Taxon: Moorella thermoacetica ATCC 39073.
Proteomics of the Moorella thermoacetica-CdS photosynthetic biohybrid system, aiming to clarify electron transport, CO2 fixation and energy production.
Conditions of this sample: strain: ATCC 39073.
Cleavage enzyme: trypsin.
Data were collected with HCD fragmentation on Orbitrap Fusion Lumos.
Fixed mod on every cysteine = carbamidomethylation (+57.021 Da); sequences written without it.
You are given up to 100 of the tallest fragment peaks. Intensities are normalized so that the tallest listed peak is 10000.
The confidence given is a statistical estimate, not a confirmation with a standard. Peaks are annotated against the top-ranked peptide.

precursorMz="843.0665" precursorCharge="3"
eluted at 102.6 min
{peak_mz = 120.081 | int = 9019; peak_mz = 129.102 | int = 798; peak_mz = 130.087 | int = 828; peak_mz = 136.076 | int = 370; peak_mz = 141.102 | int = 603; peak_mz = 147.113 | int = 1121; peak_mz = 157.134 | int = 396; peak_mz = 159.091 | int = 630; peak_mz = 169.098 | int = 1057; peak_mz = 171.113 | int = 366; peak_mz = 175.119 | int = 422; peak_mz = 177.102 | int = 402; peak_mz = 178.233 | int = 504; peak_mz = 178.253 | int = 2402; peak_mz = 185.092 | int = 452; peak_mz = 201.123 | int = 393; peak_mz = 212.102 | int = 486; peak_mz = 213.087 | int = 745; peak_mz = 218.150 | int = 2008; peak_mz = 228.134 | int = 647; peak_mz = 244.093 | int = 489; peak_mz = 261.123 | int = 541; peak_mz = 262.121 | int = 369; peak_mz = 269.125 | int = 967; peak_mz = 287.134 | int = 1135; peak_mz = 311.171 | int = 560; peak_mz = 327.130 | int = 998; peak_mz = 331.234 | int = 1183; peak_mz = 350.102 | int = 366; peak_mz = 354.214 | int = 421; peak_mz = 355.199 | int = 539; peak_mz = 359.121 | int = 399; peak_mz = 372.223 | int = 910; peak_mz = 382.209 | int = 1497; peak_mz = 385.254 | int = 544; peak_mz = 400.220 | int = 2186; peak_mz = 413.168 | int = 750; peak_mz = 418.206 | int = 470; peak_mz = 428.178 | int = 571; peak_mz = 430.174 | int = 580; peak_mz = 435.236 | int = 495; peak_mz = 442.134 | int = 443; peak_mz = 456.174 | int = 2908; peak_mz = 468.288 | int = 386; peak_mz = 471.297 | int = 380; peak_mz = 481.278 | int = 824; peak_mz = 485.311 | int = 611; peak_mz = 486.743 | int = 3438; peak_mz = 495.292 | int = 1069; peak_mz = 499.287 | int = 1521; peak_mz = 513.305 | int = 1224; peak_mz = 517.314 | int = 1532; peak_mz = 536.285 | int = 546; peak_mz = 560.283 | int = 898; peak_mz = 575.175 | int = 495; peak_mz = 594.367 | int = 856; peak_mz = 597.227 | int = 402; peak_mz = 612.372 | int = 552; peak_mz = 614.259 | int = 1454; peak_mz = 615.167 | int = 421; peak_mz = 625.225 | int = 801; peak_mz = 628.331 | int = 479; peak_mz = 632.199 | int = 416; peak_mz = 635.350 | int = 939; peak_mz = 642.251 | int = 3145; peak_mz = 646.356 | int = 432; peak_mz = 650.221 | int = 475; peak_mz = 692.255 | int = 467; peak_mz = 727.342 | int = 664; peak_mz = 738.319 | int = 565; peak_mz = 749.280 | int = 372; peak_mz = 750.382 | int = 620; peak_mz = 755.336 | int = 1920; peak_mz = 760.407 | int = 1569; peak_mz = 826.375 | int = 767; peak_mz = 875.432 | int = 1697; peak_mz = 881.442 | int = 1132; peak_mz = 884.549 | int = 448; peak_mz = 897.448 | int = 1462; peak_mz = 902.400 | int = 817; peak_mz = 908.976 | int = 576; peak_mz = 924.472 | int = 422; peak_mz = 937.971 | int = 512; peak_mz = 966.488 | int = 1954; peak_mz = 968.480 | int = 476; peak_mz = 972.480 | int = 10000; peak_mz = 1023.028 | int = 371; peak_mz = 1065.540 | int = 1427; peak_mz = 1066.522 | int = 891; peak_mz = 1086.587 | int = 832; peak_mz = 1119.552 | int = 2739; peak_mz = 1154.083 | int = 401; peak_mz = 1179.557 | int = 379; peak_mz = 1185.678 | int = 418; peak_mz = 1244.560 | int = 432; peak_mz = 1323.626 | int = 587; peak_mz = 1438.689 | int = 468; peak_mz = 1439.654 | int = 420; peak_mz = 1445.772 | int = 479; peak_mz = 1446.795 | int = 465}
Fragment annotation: 120.081 (immonium F), 129.102 (y1-18), 130.087 (y1-17), 147.113 (y1), 159.091 (immonium W), 171.113 (b2), 201.123 (y2-17), 218.150 (y2), 228.134 (b3), 244.093 (internal EN), 287.134 (internal GGTA), 311.171 (b4-18), 327.130 (internal PDN), 331.234 (y3), 350.102 (internal SM(ox)D), 359.121 (internal DNE), 372.223 (a5), 382.209 (b5-18), 400.220 (b5), 430.174 (internal NEW), 456.174 (internal PDNE), 485.311 (a6), 486.743 (y8^2), 495.292 (b6-18), 513.305 (b6), 517.314 (y4), 560.283 (y9^2), 594.367 (b7-18), 612.372 (b7), 642.251 (internal PDNEW), 646.356 (y5), 755.336 (internal PDNEWI), 760.407 (y6), 875.432 (y7), 924.472 (b10-18), 972.480 (y8), 1119.552 (y9), 1323.626 (y11)
Match: IGGTALVENSM(ox)DGFFPDNEWIAK - 99%
Chemical formula: C113H167N27O37S | Theoretical neutral mass: 2526.1737 Da | Error: +1.6 ppm | Explained intensity: 60% | Bond coverage: 15 of 22 | Residues the ladder does not order: I1-G2, T4-A5, E8-D12, G13-F14
Probable co-eluting peptide: DPAEVSHFGLRPTAPEGIGIFNPAFDVTPYR (4+), giving 175.119 (y1), 213.087 (b2), 413.168 (b4), 435.236 (y3), 536.285 (y4), 635.350 (y5), 750.382 (y6), 897.448 (y7), 968.480 (y8), 1065.540 (y9)